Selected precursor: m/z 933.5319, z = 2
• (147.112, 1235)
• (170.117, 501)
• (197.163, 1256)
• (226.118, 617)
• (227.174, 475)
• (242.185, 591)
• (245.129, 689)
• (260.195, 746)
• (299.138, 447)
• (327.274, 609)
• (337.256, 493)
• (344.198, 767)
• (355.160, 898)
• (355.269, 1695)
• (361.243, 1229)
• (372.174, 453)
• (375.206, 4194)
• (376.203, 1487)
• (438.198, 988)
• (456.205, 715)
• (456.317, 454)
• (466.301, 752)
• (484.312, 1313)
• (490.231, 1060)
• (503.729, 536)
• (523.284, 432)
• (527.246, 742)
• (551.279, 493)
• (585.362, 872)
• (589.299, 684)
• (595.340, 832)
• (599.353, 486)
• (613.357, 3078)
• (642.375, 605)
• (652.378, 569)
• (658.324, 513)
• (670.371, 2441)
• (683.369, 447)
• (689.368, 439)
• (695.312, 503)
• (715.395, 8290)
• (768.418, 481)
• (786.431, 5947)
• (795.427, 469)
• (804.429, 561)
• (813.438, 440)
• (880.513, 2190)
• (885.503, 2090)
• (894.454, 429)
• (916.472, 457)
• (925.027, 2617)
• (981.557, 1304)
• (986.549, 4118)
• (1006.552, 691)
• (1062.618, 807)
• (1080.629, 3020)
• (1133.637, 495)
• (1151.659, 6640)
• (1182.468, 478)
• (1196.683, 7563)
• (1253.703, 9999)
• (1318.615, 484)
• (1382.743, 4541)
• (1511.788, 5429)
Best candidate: KIIEEGPITVAPQETIK (99%)
Modified residues: none; Molecular formula: C84H144N20O27; Monoisotopic mass: 1865.0510 Da; Error: -0.9 ppm; Matched intensity: 79%; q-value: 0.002; Measured neutral mass: 1865.049 Da; Order not shown by the fragments: K1-I2, P7-I8, P12-E14
Peaks accounted for: 147.112 [y1] | 226.118 [PQ internal] | 227.174 [II internal] | 242.185 [b2] | 260.195 [y2] | 327.274 [a3] | 337.256 [b3-H2O] | 355.160 [PQE internal] | 355.269 [b3] | 361.243 [y3] | 372.174 [IEE internal] | 456.205 [PQET internal] | 456.317 [a4] | 466.301 [b4-H2O] | 484.312 [b4] | 585.362 [a5] | 595.340 [b5-H2O] | 613.357 [b5] | 642.375 [a6] | 670.371 [b6] | 683.369 [y13-NH3++] | 715.395 [y6] | 768.418 [y7-H2O] | 786.431 [y7] | 795.427 [b15-NH3++] | 804.429 [y15-NH3++] | 880.513 [b8] | 885.503 [y8] | 981.557 [b9] | 986.549 [y9] | 1062.618 [b10-H2O] | 1080.629 [b10] | 1151.659 [b11] | 1196.683 [y11] | 1253.703 [y12] | 1382.743 [y13] | 1511.788 [y14]

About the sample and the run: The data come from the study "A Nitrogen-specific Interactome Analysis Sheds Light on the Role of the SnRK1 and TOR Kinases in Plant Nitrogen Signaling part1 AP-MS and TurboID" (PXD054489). Source species: Arabidopsis thaliana. The study maps nitrogen-dependent interactomes of the SnRK1 and TOR kinase complexes in Arabidopsis PSB-D cell suspension cultures. Bait fusions were analysed by GSrhino affinity purification or TurboID proximity labeling, in triplicate, under 48 h nitrogen starvation or after 1 mM KNO3 repletion (15 min or 1 h), with wild-type or GFP-TurboID negative controls. Sample conditions: strain: PSB-D cell culture; material: cell suspension culture cells. The digesting enzyme was trypsin. Recorded on Q Exactive.